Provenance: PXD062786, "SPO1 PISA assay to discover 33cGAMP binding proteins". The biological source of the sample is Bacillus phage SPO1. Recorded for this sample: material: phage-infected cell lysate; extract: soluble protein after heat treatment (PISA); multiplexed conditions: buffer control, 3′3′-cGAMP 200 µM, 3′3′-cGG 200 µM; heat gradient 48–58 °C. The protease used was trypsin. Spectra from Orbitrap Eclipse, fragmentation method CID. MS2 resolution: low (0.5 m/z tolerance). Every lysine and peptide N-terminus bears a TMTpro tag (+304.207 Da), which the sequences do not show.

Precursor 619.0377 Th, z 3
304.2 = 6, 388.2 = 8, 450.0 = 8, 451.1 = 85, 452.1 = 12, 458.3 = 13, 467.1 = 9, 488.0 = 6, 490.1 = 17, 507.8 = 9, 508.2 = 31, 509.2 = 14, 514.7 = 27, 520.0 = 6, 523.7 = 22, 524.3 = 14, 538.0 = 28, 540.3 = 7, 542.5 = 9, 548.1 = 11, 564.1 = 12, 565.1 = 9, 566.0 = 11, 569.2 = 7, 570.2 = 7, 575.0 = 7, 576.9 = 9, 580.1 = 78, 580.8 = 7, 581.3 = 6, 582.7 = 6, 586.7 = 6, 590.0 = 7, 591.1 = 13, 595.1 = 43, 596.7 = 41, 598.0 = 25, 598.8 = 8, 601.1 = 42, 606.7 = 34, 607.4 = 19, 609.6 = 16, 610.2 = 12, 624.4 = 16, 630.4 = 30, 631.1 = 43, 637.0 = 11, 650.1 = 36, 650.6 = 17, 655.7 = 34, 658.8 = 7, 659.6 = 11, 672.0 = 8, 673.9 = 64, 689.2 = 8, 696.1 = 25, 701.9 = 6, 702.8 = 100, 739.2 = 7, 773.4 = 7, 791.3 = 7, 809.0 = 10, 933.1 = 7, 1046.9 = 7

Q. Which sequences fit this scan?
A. LEVEGTLITGSK
Posterior probability: 99%

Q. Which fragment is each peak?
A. 451.1 y1+, 452.1 y1+ isotope, 458.3 b6-H2O++, 467.1 b6++, 514.7 b7-H2O++, 520.0 y2-H2O+, 523.7 b7++, 538.0 y2+, 580.1 b8++, 595.1 y3+, 631.1 b9++, 650.1 b10-H2O++, 659.6 b10++, 696.1 y4+, 702.8 b11++, 791.3 y5-H2O+, 933.1 b6+

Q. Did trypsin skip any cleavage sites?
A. The peptide contains none.

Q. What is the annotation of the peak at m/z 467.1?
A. At m/z 467.1 the ion is b6++, which denotes the first 6 residues (LEVEGT), charge 2+.